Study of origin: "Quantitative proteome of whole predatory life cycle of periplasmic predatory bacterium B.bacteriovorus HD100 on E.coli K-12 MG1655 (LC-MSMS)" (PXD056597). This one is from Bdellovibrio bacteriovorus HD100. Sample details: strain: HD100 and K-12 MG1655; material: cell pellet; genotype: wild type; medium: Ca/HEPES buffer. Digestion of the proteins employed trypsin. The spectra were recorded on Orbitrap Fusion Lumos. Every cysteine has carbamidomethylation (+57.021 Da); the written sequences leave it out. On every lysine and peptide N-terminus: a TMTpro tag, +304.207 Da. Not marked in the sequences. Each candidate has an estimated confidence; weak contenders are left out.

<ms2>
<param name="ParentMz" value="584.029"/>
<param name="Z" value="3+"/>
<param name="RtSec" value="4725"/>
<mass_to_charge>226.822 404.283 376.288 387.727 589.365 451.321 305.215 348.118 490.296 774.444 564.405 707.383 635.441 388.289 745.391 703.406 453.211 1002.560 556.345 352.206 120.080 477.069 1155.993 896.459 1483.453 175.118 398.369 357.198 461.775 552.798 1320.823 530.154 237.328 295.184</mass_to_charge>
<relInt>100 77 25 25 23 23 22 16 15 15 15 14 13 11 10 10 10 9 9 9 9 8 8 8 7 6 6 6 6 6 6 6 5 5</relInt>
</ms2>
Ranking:
- GGAVNALDLAIK (confident, 99%)
Molecular formula: C66[13C]14H138N16[15N]4O22 | Monoisotopic mass: 1749.0646 Da | Neutral mass: 1749.065 Da
Annotation: 451.32 y1, 564.41 y2, 635.44 y3, 490.30 b3, 589.37 b4, 703.41 b5, 774.44 b6, 1002.56 b8, 305.22 tag ion